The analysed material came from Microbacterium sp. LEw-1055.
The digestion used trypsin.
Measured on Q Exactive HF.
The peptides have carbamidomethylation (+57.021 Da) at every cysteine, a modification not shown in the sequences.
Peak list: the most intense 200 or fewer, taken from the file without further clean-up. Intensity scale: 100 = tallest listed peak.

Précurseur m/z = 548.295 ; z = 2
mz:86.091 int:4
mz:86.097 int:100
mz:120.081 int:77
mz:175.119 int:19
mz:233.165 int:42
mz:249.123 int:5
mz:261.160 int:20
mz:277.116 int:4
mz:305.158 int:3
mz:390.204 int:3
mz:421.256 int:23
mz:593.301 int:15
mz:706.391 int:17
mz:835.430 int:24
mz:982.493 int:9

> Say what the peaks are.
86.097 = Imm-L/I, 120.081 = Imm-F, 175.119 = y1, 233.165 = a2, 249.123 = internal FE-CO, 261.160 = b2, 277.116 = internal FE, 305.158 = y2-NH3, 390.204 = b3, 421.256 = y3, 593.301 = y5, 706.391 = y6, 835.430 = y7, 982.493 = y8

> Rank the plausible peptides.
IFEIGDVFR
ID confidence: confident, 99%

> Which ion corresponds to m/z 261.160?
The ion observed at m/z 261.160 is b2. It represents the first 2 residues (IF), charge 1+.

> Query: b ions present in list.
b2 and b3.

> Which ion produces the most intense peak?
m/z 86.097: Imm-L/I, the immonium ion of leucine or isoleucine.